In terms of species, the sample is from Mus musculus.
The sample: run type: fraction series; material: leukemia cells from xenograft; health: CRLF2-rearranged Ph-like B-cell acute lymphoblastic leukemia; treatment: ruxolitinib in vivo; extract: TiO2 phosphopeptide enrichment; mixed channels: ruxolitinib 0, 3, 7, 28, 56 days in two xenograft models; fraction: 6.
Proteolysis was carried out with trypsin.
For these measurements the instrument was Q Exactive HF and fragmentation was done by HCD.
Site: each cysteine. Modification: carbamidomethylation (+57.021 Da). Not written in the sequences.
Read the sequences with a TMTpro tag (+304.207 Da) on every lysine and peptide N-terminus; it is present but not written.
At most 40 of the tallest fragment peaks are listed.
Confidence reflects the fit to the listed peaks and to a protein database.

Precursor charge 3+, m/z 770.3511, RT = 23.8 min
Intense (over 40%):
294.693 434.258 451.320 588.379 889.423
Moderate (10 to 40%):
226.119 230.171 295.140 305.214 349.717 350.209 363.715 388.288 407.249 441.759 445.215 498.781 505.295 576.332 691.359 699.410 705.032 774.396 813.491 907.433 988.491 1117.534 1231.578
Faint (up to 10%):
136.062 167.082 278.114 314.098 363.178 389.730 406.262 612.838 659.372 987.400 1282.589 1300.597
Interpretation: EAADT(ph)DVENS(ph)PQHK
Confidence: 0.99
Modifications: phosphorylation on T5 and phosphorylation on S10 | Cleavages seen: 8 of 13 | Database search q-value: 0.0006 | From protein: PIN2/TERF1-interacting telomerase inhibitor 1 (Pinx1, Q9CZX5) | Location: 224-237 | Precursor neutral mass: 2308.031 Da | Order not shown by the fragments: T5-D6, V7-S10, P11-Q12
Annotated peaks:
451.320	y1
588.379	y2
294.693	y2++
813.491	y4
407.249	y4++
434.258	b1
505.295	b2
576.332	b3
691.359	b4
987.400	b6
699.410	y3-NH3
350.209	y3-NH3++
441.759	y5-H3PO4++
498.781	y6-H3PO4++
612.838	y8-H3PO4++
774.396	b5-H3PO4
889.423	b6-H3PO4
988.491	b7-H3PO4
1117.534	b8-H3PO4
1231.578	b9-H3PO4
406.262	a1
226.119	internal PQ
363.178	internal PQH
305.214	intact tag